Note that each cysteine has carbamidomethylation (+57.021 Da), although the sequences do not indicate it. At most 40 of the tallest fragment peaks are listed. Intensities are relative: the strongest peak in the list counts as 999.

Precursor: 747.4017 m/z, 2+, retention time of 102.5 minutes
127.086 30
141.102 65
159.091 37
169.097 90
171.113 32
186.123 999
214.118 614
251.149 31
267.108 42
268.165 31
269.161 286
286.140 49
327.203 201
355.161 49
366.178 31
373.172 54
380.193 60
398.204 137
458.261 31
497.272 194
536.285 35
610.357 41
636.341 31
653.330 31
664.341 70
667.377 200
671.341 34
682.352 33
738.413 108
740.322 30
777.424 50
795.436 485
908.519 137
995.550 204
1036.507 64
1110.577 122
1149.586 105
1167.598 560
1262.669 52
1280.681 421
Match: NVLGDSLGAGIVEHL
Probability correct: 99%
Share of listed intensity explained: 89%
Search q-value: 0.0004
Protein match: Excitatory amino acid transporter 1 (SLC1A3, P43003)
Measured neutral mass: 1492.789 Da
Order not fixed by the main ion series: N1-V2, H14-L15
Fragment ions:
127.086 30 ?
141.102 65 ?
159.091 37 ?
169.097 90 ?
171.113 32 internal-LG
186.123 999 a2
214.118 614 b2
251.149 31 y2-H2O
267.108 42 internal-EH
268.165 31 ?
269.161 286 y2
286.140 49 internal-LGD
327.203 201 b3
355.161 49 ?
366.178 31 internal-VEH
373.172 54 internal-LGDS
380.193 60 y3-H2O
398.204 137 y3
458.261 31 ?
497.272 194 y4
536.285 35 ?
610.357 41 y5
636.341 31 ?
653.330 31 ?
664.341 70 ?
667.377 200 y6
671.341 34 ?
682.352 33 ?
738.413 108 y7
740.322 30 ?
777.424 50 y8-H2O
795.436 485 y8
908.519 137 y9
995.550 204 y10
1036.507 64 ?
1110.577 122 y11
1149.586 105 y12-H2O
1167.598 560 y12
1262.669 52 y13-H2O
1280.681 421 y13

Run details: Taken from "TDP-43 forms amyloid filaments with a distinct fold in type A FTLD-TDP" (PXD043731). Species sampled: Homo sapiens. Proteolysis was carried out with chymotrypsin. Spectra were recorded on Orbitrap Eclipse using HCD fragmentation.